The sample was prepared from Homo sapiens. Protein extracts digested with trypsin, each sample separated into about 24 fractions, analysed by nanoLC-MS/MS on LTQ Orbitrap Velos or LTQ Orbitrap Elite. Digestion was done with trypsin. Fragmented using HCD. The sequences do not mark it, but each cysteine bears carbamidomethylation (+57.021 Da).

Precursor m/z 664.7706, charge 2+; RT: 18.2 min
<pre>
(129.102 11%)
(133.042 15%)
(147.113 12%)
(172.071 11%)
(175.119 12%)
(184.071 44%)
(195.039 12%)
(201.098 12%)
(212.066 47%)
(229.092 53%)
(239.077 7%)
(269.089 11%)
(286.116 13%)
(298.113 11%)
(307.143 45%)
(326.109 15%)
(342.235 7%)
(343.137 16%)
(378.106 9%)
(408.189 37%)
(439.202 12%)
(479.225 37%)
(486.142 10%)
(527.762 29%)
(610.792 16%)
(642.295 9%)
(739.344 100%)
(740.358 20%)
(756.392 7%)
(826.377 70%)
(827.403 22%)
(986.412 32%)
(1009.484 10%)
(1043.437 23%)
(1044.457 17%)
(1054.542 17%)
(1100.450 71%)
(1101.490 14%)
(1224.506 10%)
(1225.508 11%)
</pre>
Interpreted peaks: y1 +K = 147.113 | y2 +C = 307.143 | y3 +T = 408.189 | y4 +A = 479.225 | y5 +Y = 642.295 | y6 +P = 739.344 | y7 +S = 826.377 | y8 +C = 986.412 | y9 +G = 1043.437 | y10 +G = 1100.450 | b2 +NN = 229.092 | b3 +G = 286.116 | b4 +G = 343.137 | y1-H2O = 129.102 | b2-NH3 = 212.066 | b3-NH3 = 269.089 | b4-NH3 = 326.109 | b5-NH3 = 486.142 | a2 = 201.098 | internal NG = 172.071 | Imm-C(cam) = 133.042
Sequence: NNGGCSPYATCK 99%
Mods: only the fixed ones; Calculated monoisotopic mass: 1327.5285 Da; Protein: Stabilin-1 (STAB1, Q9NY15); Organism: Homo sapiens; Residues whose order the peaks leave open: none